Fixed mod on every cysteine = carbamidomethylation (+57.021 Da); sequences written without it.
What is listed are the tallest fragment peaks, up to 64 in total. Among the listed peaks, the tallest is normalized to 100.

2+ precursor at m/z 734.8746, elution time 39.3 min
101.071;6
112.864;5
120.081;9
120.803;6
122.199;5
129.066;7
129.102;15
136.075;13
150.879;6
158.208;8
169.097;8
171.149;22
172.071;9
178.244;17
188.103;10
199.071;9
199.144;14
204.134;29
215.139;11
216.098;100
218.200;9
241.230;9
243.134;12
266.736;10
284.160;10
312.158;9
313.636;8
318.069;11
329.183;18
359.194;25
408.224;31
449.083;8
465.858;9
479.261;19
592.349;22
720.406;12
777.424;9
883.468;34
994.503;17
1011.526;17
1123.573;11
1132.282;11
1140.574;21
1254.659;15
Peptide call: TNLEQYQLAGFGK
Assignment confidence: 99%
Modified residues: none
Chemical formula: C66H101N17O21
Precursor error: -0.8 ppm
Explained intensity: 63%
Bond coverage: 9 of 12
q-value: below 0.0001
Precursor neutral mass: 1467.735 Da
Order not fixed by the main ion series: T1-N2, G10-F11, G12-K13
Ions assigned:
101.071;6 = imm(Q)
112.864;5 = ?
120.081;9 = imm(F)
120.803;6 = ?
122.199;5 = ?
129.066;7 = AG internal
129.102;15 = y(1)-H2O
136.075;13 = imm(Y)
150.879;6 = ?
158.208;8 = ?
169.097;8 = ?
171.149;22 = ?
172.071;9 = ?
178.244;17 = ?
188.103;10 = a(2)
199.071;9 = b(2)-NH3
199.144;14 = ?
204.134;29 = y(2)
215.139;11 = LE-CO internal
216.098;100 = b(2)
218.200;9 = ?
241.230;9 = ?
243.134;12 = LE internal
266.736;10 = ?
284.160;10 = ?
312.158;9 = b(3)-NH3
313.636;8 = ?
318.069;11 = ?
329.183;18 = b(3)
359.194;25 = ?
408.224;31 = y(4)
449.083;8 = ?
465.858;9 = ?
479.261;19 = y(5)
592.349;22 = y(6)
720.406;12 = y(7)
777.424;9 = ?
883.468;34 = y(8)
994.503;17 = y(9)-NH3
1011.526;17 = y(9)
1123.573;11 = ?
1132.282;11 = ?
1140.574;21 = y(10)
1254.659;15 = ?

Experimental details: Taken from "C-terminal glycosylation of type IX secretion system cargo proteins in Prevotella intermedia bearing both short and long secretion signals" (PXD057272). The biological source of the sample is Prevotella intermedia ATCC 25611 = DSM 20706. Recorded for this sample: strain: ATCC 25611; medium: brain-heart infusion and tryptic soy broth with hemin, vitamin K and cysteine; time: 24 h growth. Proteins were digested with trypsin. MS used: Orbitrap Fusion Lumos.